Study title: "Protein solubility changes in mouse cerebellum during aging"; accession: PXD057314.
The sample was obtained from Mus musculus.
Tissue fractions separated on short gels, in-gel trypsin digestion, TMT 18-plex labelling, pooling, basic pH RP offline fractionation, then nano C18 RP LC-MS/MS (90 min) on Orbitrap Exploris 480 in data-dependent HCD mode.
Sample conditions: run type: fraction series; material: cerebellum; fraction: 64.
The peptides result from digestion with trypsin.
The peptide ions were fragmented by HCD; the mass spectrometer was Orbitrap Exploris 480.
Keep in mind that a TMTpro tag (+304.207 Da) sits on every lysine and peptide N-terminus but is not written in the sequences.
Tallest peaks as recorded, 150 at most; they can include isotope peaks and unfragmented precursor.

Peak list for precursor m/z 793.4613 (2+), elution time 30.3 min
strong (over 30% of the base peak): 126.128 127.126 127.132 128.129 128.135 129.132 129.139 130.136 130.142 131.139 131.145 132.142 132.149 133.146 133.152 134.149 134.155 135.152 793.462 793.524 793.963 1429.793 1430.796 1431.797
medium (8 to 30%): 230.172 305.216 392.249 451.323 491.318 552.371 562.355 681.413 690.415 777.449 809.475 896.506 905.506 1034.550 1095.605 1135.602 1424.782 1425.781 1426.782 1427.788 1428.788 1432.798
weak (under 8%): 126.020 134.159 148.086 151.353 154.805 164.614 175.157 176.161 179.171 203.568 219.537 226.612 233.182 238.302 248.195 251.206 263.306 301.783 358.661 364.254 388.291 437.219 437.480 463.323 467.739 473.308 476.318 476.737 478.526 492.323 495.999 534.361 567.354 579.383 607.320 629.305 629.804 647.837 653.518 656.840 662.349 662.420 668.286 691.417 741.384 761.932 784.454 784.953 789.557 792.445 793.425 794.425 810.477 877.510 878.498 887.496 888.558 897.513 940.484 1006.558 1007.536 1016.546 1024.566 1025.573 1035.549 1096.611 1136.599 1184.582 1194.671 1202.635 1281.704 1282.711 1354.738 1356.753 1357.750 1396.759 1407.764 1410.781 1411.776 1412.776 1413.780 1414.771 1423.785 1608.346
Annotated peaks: 451.323 is y(1) +K, 552.371 is y(2) +T, 681.413 is y(3) +E, 809.475 is y(4) +Q, 896.506 is y(5) +S, 1024.566 is y(6) +Q, 1095.605 is y(7) +A, 1194.671 is y(8) +V, 392.249 is b(1) +S, 491.318 is b(2) +V, 562.355 is b(3) +A, 690.415 is b(4) +Q, 777.449 is b(5) +S, 905.506 is b(6) +Q, 1034.550 is b(7) +E, 1135.602 is b(8) +T, 878.498 is y(5)-H2O, 1006.558 is y(6)-H2O, 1007.536 is y(6)-NH3, 473.308 is b(2)-H2O, 887.496 is b(6)-H2O, 1016.546 is b(7)-H2O, 364.254 is a(1), 463.323 is a(2), 534.361 is a(3), 662.420 is a(4), 877.510 is a(6), 784.454 is p-H2O++, 784.953 is p-NH3++, 793.462 is p++, 305.216 is tag ion, 126.128 is tag reporter, 127.126 is tag reporter, 127.132 is tag reporter, 128.129 is tag reporter, 128.135 is tag reporter, 129.132 is tag reporter, 129.139 is tag reporter, 130.136 is tag reporter, 130.142 is tag reporter, 131.139 is tag reporter, 131.145 is tag reporter, 132.142 is tag reporter, 132.149 is tag reporter, 133.146 is tag reporter, 133.152 is tag reporter, 134.149 is tag reporter, 134.155 is tag reporter, 134.159 is tag reporter, 135.152 is tag reporter, 492.323 is b(2) 13C, 691.417 is b(4) 13C, 793.963 is p++ 13C, 810.477 is y(4) 13C, 897.513 is y(5) 13C, 1025.573 is y(6) 13C, 1035.549 is b(7) 13C, 1096.611 is y(7) 13C, 1136.599 is b(8) 13C
Best candidate: SVAQSQETK
Certainty: 99%
Error: +7.1 ppm
Bond coverage: 8 of 8
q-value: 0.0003
Species: Mus musculus
Order not shown by the fragments: none